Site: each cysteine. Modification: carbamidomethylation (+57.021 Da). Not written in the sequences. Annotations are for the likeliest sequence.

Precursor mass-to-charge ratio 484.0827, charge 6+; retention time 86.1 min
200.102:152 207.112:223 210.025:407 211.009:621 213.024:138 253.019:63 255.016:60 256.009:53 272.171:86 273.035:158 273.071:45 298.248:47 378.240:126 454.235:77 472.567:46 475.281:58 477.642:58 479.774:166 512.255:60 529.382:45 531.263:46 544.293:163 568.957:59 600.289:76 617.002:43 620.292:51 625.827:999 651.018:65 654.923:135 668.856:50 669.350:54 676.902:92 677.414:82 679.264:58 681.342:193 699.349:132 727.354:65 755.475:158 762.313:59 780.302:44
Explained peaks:
| m/z | ion |
|---|---|
| 529.382 | y4 |
| 755.475 | y6 +PE |
| 378.240 | y6 2+ |
| 676.902 | y11 2+ |
| 617.002 | y15 3+ |
| 531.263 | b4-NH3 |
Assignment: VYREDDTATEETHPVSWKPEIIKR (uncertain)

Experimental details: The study covers Homo sapiens and Mus musculus. The proteins underwent trypsin digestion. Note that the instrument was Q Exactive.